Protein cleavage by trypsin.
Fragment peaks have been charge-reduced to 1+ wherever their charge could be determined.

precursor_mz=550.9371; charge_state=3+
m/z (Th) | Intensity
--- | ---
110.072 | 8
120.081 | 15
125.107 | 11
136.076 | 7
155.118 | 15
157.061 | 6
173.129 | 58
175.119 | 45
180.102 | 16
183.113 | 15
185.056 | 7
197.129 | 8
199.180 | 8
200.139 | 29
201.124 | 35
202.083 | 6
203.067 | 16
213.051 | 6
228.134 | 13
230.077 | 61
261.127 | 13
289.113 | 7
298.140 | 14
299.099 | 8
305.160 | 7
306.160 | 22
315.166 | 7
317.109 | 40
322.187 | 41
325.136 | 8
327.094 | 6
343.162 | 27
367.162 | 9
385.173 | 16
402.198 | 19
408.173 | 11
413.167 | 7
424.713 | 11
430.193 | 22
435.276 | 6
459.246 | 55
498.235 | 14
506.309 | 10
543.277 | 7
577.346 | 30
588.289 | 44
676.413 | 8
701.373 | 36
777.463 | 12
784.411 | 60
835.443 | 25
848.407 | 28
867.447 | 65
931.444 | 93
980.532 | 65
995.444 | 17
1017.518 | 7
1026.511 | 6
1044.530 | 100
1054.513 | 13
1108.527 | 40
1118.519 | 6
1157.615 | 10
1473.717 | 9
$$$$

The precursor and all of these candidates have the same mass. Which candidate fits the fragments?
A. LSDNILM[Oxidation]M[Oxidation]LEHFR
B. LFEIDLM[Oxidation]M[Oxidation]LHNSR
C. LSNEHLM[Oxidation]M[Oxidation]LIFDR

Answer: A, LSDNILM[Oxidation]M[Oxidation]LEHFR. Compare the matched b and y ions: 11 for A, 1 for B and 3 for C.

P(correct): 0.99
Fragment matches: y8-CH4SO at 1044.53 | y7-CH4SO at 931.44 | y6-CH4SO at 784.41 | a2 at 173.13 | y3 at 459.25 | y1 at 175.12 | y4 at 588.29 | y2 at 322.19 | y8 at 1108.53 | int SDN at 317.11 | y5 at 701.37 | b2 at 201.12 | y6 at 848.41 | int DNI at 343.16 | b4 at 430.19 | a4 at 402.20 | y7 at 995.44 | imm F at 120.08 | b2-H2O at 183.11 | b3-H2O at 298.14 | y9-CH4SO at 1157.62 | y12-CH4SO at 1473.72 | int SDN-H2O at 299.10 | imm H at 110.07 | b5 at 543.28 | b4-NH3 at 413.17 | y2-NH3 at 305.16